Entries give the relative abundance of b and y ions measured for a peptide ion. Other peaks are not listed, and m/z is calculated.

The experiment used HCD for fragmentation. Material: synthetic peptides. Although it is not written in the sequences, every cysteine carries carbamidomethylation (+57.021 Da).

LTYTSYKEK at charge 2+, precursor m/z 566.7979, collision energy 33
147.113 17 y1
215.139 38 b2
276.155 9 y2
378.202 6 b3
404.250 18 y3
459.732 15 y7 2+
510.256 18 y8 2+
567.314 31 y4
654.346 45 y5
755.393 67 y6
918.457 100 y7
1019.504 48 y8

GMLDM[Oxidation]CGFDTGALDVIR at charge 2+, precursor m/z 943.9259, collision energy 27
175.119 23 y1
189.069 14 b2
288.203 26 y2
302.153 11 b3
387.271 22 y3
417.180 12 b4
502.298 28 y4
564.216 9 b5
615.382 32 y5
686.420 13 y6
724.246 13 b6
735.839 16 y13 2+
743.441 44 y7
793.353 13 y14 2+
844.489 53 y8
849.895 23 y15 2+
915.415 8 y16 2+
928.336 13 b8
959.516 74 y9
1043.363 8 b9
1106.584 31 y10
1163.605 100 y11
1323.636 79 y12
1470.672 18 y13
1585.698 21 y14

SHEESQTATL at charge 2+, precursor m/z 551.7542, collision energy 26
132.102 19 y1
225.098 16 b2
233.150 100 y2
304.187 5 y3
349.641 2 b6 2+
354.141 5 b3
400.164 16 b7 2+
405.234 2 y4
435.683 14 b8 2+
483.183 8 b4
486.207 48 b9 2+
570.215 6 b5
698.274 21 b6
799.322 34 b7
870.359 81 b8
971.406 22 b9

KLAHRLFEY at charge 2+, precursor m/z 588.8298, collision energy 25
182.081 12 y1
242.186 17 b2
311.124 4 y2
313.223 9 b3
360.237 1 b6 2+
432.722 6 y6 2+
433.772 21 b7 2+
450.282 7 b4
458.192 4 y3
468.240 19 y7 2+
498.293 100 b8 2+
524.782 38 y8 2+
606.383 7 b5
719.468 7 b6
727.377 12 y5
864.436 20 y6
866.536 8 b7
935.473 69 y7
995.578 4 b8
1048.557 35 y8

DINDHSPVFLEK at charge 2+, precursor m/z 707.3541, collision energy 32
147.113 77 y1
229.118 35 b2
276.155 66 y2
343.161 9 b3
389.239 46 y3
439.704 4 b8 2+
458.188 13 b4
478.764 31 y8 2+
513.238 8 b9 2+
536.308 46 y4
569.780 2 b10 2+
593.299 55 y10 2+
595.247 46 b5
635.376 4 y5
649.841 22 y11 2+
682.279 100 b6
732.429 76 y6
779.332 12 b7
819.461 71 y7
878.400 72 b8
956.520 30 y8
1025.469 68 b9
1071.547 18 y9
1138.553 26 b10
1185.590 18 y10
1267.595 17 b11

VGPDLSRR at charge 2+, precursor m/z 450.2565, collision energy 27
157.097 7 b2
175.119 27 y1
254.150 1 b3
266.172 65 y4 2+
331.220 1 y2
369.177 14 b4
372.212 71 y6 2+
400.722 100 y7 2+
418.252 8 y3
482.261 2 b5
531.336 19 y4
569.293 2 b6
646.363 5 y5
725.394 19 b7
743.416 19 y6
800.437 6 y7

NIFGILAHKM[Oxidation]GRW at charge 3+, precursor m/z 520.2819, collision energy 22
205.097 1 y1
228.134 17 b2
375.203 2 b3
507.769 2 y8 2+
564.311 2 y9 2+
592.821 19 y10 2+
666.356 100 y11 2+

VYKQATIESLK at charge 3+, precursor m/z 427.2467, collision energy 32
147.113 68 y1
260.197 31 y2
263.139 10 b2
295.181 2 y5 2+
347.229 78 y3
391.234 2 b3
476.271 100 y4
509.301 51 y9 2+
519.293 11 b4
589.356 82 y5
590.832 18 y10 2+
690.403 41 y6
761.440 69 y7
889.499 92 y8
1017.594 2 y9